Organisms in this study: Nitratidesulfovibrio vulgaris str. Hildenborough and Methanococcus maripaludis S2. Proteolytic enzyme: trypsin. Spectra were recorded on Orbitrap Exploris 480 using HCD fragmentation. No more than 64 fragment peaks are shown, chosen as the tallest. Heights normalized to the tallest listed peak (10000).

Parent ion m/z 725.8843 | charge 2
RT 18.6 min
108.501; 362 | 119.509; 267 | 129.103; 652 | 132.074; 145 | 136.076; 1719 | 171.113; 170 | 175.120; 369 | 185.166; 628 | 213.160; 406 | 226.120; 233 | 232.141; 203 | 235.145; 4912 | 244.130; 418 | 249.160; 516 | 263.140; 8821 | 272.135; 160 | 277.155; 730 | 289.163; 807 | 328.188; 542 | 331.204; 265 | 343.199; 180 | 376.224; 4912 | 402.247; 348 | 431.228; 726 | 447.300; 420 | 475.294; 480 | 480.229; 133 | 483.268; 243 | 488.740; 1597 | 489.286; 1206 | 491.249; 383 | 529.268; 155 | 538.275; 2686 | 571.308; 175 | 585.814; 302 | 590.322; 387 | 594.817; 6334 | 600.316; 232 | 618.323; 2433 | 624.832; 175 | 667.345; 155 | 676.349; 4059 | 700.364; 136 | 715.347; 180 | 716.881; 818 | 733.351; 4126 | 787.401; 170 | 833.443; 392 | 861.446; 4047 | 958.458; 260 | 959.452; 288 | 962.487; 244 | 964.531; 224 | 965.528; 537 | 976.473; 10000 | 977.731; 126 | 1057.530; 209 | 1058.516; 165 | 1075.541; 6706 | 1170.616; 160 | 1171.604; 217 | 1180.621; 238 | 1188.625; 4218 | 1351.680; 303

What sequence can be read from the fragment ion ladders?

The precursor ion (m/z 725.8843, charge 2+) has a neutral mass of 1449.754 Da.

y series, reading in from the C-terminus, initial value water plus a proton (19.018):
y1 175.120: +156.102 = R
y2 232.141: +57.021 = G
y3 289.163: +57.022 = G
y4 402.247: +113.084 = L/I
y6 618.323: +216.076 = a gap that could be C + L/I, or D + T, or E + S
y7 733.351: +115.028 = D
y8 861.446: +128.095 = K
y9 976.473: +115.027 = D
y10 1075.541: +99.068 = V
y11 1188.625: +113.084 = L/I
y12 1351.680: +163.055 = Y
Subtract the last y ion from the whole peptide (MH+): 99.08 = V

With a proton (1.007) as the starting point, the b ladder from the N-terminus reads:
b2 263.140: +262.133 = a gap that could be V + Y
b3 376.224: +113.084 = L/I
b4 475.294: +99.070 = V
b5 590.322: +115.028 = D
b7 833.443: +243.121 = a gap that could be D + K, or R + S
b8 962.487: +129.044 = E

Given the precursor mass, the b ion at 962.487 and the y ion at 402.247 break bonds that are 87.03 apart: S

The matching sequence is VYLVDKDESIGGR, which has a calculated mass of 1449.746 Da. Note that the steps do not separate L from I.

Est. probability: 99%
Explained peaks: [(136.076, "Imm-Y"), (171.113, "int(IG)"), (175.120, "y1"), (185.166, "int(LV-CO)"), (213.160, "int(LV)"), (232.141, "y2"), (235.145, "a2"), (244.130, "int(DK)"), (249.160, "int(YL-CO)"), (263.140, "b2"), (272.135, "y3-NH3"), (277.155, "int(YL)"), (289.163, "y3"), (328.188, "int(LVD)"), (343.199, "int(VDK)"), (376.224, "b3"), (402.247, "y4"), (431.228, "y8^2+"), (447.300, "a4"), (475.294, "b4"), (480.229, "y9-NH3^2+"), (488.740, "y9^2+"), (491.249, "int(YLVD)"), (529.268, "y10-H2O^2+"), (538.275, "y10^2+"), (585.814, "y11-H2O^2+"), (590.322, "b5"), (594.817, "y11^2+"), (600.316, "y6-H2O"), (618.323, "y6"), (667.345, "y12-H2O^2+"), (676.349, "y12^2+"), (715.347, "y7-H2O"), (716.881, "p-H2O^2+"), (733.351, "y7"), (833.443, "b7"), (861.446, "y8"), (958.458, "y9-H2O"), (959.452, "y9-NH3"), (962.487, "b8"), (976.473, "y9"), (1057.530, "y10-H2O"), (1058.516, "y10-NH3"), (1075.541, "y10"), (1170.616, "y11-H2O"), (1171.604, "y11-NH3"), (1188.625, "y11"), (1351.680, "y12")]